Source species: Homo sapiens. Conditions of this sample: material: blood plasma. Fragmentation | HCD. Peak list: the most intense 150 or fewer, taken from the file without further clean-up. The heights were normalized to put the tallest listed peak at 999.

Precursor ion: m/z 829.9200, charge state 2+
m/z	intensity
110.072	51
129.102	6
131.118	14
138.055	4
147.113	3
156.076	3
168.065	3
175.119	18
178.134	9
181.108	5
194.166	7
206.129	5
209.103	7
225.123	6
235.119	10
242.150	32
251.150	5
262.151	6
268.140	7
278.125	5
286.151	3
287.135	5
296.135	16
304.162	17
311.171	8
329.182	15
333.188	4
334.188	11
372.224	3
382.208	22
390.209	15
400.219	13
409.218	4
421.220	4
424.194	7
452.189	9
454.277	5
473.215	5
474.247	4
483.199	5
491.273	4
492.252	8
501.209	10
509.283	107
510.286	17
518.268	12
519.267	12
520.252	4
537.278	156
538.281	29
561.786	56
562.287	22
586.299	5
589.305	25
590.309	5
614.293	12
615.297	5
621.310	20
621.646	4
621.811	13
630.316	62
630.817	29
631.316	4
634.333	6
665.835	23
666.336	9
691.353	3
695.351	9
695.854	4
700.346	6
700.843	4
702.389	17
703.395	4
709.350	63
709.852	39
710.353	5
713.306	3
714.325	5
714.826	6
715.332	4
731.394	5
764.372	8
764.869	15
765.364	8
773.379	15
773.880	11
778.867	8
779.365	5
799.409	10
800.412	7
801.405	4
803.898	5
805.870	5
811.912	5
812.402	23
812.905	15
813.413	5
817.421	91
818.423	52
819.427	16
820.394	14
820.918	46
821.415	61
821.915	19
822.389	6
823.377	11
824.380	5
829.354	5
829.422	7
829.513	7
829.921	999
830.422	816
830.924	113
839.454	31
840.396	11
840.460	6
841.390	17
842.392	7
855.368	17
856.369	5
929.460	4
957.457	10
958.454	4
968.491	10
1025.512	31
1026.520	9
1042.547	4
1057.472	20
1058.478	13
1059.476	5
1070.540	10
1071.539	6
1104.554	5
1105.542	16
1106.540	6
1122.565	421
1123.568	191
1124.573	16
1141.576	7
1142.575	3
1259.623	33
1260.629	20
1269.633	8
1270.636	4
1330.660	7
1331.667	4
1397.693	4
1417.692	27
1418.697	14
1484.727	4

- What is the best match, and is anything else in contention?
  LQSAHPGEHLAQGASR
Certainty: 99%

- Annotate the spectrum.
  175.12 y1
262.15 y2
333.19 y3
390.21 y4
518.27 y5
589.31 y6
702.39 y7
839.45 y8
968.49 y9
1025.51 y10
1122.57 y11
561.79 y11^2
1259.62 y12
630.32 y12^2
1330.66 y13
665.84 y13^2
1417.69 y14
709.35 y14^2
773.38 y15^2
242.15 b2
329.18 b3
400.22 b4
537.28 b5
634.33 b6
691.35 b7
820.39 b8
957.46 b9
1070.54 b10
1141.58 b11
1269.63 b12
1397.69 b14
1484.73 b15
1104.55 y11-H2O
1105.54 y11-NH3
621.31 y12-H2O^2
700.35 y14-H2O^2
764.37 y15-H2O^2
764.87 y15-NH3^2
225.12 b2-NH3
311.17 b3-H2O
382.21 b4-H2O
520.25 b5-NH3
372.22 a4
509.28 a5
929.46 a9
1042.55 a10
820.92 prec-H2O^2
821.42 prec-NH3^2
829.92 prec^2
181.11 AH-CO internal
209.10 AH internal
235.12 HP internal
251.15 HL internal
278.13 SAH-H2O internal
287.14 QSA internal
296.14 SAH internal
424.19 QSAH internal
110.07 immonium H
510.29 a5 isotope
538.28 b5 isotope
562.29 y11^2 isotope
590.31 y6 isotope
621.81 y12-H2O^2 isotope
630.82 y12^2 isotope
631.32 y12^2 2nd isotope
666.34 y13^2 isotope
700.84 y14-H2O^2 isotope
703.40 y7 isotope
709.85 y14^2 isotope
710.35 y14^2 2nd isotope
765.36 y15-NH3^2 isotope
773.88 y15^2 isotope
821.92 prec-NH3^2 isotope
830.42 prec^2 isotope
830.92 prec^2 2nd isotope
840.46 y8 isotope
958.45 b9 isotope
1026.52 y10 isotope
1071.54 b10 isotope
1106.54 y11-NH3 isotope
1123.57 y11 isotope
1124.57 y11 2nd isotope
1142.58 b11 isotope
1260.63 y12 isotope
1270.64 b12 isotope
1331.67 y13 isotope
1418.70 y14 isotope